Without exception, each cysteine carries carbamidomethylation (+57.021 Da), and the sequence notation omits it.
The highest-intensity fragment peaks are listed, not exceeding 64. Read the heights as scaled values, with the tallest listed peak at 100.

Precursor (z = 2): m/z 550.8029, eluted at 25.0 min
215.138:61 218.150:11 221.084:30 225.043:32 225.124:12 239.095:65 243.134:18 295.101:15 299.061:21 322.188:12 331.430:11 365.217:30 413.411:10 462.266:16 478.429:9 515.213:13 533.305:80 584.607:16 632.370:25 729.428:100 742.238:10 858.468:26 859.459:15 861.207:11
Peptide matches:
* EIEPVASK[+72.0211]R (probable)
Modified residues: lactylation on K8; Formula: C47H81N13O17; Calculated mass: 1099.5873 Da; Mass error: +3.5 ppm; Backbone bonds with an ion: 5 of 8; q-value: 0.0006; From protein: Replication factor C subunit 1 (RFC1, P35251); Species: Homo sapiens
What each peak is: {"215.138": "a2", "225.124": "b2-H2O", "243.134": "b2", "365.217": "y6++", "462.266": "y3", "533.305": "y4", "632.370": "y5", "729.428": "y6", "858.468": "y7"}

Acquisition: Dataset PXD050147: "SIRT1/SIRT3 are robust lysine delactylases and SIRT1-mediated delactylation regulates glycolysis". The sample material stems from Homo sapiens. Conditions of this sample: strain: HepG2; material: cells; health: hepatoblastoma; genotype: SIRT1 knockout; extract: lysine lactylation peptide enrichment (pan anti-Kla). For digestion, trypsin was used. Instrument = Q Exactive HF; fragmentation = HCD.